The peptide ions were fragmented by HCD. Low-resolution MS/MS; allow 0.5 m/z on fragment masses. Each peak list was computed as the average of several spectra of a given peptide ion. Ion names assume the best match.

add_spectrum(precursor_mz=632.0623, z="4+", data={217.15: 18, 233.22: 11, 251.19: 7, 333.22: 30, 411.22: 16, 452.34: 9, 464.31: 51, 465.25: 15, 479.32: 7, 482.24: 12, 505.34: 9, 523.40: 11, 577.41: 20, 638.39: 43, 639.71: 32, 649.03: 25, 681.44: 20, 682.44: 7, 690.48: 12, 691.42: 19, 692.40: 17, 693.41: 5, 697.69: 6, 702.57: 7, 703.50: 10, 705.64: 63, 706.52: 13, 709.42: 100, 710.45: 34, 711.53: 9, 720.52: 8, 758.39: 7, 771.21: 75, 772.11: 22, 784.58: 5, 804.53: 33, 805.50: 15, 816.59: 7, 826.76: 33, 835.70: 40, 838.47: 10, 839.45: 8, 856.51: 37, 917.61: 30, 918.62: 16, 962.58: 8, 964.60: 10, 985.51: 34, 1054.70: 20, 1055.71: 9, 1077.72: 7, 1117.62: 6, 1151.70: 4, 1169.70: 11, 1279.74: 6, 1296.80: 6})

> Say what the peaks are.
333.22 -> y3, 464.31 -> y4, 577.41 -> y5, 690.48 -> y6, 804.53 -> y7, 917.61 -> y8, 1054.70 -> y9, 1296.80 -> y11, 649.03 -> y11 2+, 705.64 -> y12 2+, 771.21 -> y13 2+, 835.70 -> y14 2+, 452.34 -> b4, 523.40 -> b5, 638.39 -> b6, 709.42 -> b7, 856.51 -> b8, 985.51 -> b9, 1151.70 -> y10-NH3, 1279.74 -> y11-NH3, 505.34 -> b5-H2O, 691.42 -> b7-H2O, 838.47 -> b8-H2O, 681.44 -> a7, 465.25 -> y4 iso1, 710.45 -> b7 iso1, 805.50 -> y7 iso1, 1055.71 -> y9 iso1

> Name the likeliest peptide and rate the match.
NIHSADAFEMIQNHLNLIMGEK, high, 99%

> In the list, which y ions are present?
y3, y4, y5, y6, y7, y8, y9, y11, y12, y13 and y14.

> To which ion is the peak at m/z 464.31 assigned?
m/z 464.31 is due to y4, that is, the last 4 residues (MGEK), charge 1+.

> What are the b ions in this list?
b4, b5, b6, b7, b8 and b9.

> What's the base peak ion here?
The identity of the m/z 709.42 peak is b7: the first 7 residues (NIHSADA), charge 1+.